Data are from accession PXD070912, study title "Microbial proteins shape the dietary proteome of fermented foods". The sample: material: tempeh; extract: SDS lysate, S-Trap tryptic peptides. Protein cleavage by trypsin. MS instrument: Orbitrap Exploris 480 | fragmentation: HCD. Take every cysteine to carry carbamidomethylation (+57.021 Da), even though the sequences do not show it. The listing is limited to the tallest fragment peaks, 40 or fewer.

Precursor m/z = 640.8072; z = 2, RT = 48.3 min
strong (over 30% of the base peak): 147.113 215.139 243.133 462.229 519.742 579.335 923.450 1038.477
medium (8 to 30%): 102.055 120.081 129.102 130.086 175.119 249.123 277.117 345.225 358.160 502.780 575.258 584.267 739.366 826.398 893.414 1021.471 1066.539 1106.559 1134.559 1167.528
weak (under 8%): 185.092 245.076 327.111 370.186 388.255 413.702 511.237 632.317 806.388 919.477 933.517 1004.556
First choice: IEDPSCPHGIR
Match confidence: 0.99
Next best: none in contention
Precursor mass error: +1.5 ppm
Backbone bonds with an ion: 8 of 10
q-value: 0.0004
Termini: one end was not made by the enzyme
Order taken from the database: P7-H8, G9-I10
Peak labels: 102.055 [immonium E] | 175.119 [y1] | 185.092 [int(PS)] | 215.139 [a2] | 243.133 [b2] | 245.076 [int(ED)] | 345.225 [y3] | 358.160 [b3] | 370.186 [y6++] | 413.702 [y7++] | 462.229 [y8++] | 519.742 [y9++] | 575.258 [y10-H2O++] | 579.335 [y5] | 584.267 [y10++] | 739.366 [y6] | 826.398 [y7] | 923.450 [y8] | 1038.477 [y9] | 1167.528 [y10]